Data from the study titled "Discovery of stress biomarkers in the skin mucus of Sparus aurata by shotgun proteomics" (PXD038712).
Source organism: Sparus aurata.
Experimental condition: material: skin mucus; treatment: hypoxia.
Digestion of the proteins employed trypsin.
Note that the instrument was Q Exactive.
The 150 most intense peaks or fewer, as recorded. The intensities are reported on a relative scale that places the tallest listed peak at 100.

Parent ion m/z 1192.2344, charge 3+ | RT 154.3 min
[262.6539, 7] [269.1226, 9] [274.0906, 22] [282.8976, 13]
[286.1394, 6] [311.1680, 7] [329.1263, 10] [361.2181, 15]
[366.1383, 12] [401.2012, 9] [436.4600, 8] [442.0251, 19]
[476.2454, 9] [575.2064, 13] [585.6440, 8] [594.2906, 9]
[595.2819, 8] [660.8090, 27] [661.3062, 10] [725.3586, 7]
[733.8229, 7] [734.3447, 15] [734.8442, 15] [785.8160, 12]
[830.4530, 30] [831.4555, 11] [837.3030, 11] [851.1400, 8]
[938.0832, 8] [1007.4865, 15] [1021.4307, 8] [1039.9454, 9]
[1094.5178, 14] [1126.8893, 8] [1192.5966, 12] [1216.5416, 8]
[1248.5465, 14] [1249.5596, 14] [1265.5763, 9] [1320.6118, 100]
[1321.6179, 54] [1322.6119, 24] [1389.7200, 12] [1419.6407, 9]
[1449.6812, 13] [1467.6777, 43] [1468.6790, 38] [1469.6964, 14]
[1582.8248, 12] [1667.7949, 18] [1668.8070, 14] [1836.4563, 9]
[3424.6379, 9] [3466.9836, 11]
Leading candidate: QYGNEDFLANLIAQAC[+57.0215]VSIFPESGNFNVDSVR [fairly high, 90%]
Modifications: carbamidomethylation on C16 | Theoretical neutral mass: 3573.6834 Da | Backbone bonds with an ion: 8 of 31 | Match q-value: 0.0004 | Protein match: T-complex protein 1 subunit theta (CCT8, A0A671WRU4) | Organism: Sparus aurata | Neutral mass: 3573.681 Da
Interpreted peaks: y12 at 1320.6118, y12 isotope at 1321.6179, y13 at 1467.6777, y13 isotope at 1468.6790, y12^2+ at 660.8090, y12 2nd isotope at 1322.6119, y15 at 1667.7949, y13^2+ isotope at 734.8442, y9 at 1007.4865, y3 at 361.2181, y13^2+ at 734.3447, b11-17 at 1248.5465, y10 at 1094.5178, b11-17 isotope at 1249.5596, y15 isotope at 1668.8070, b5-17 at 575.2064, b7-17 at 837.3030, y12^2+ isotope at 661.3062, y4 at 476.2454, b11 at 1265.5763, internal-VDSV at 401.2012, b9-17 at 1021.4307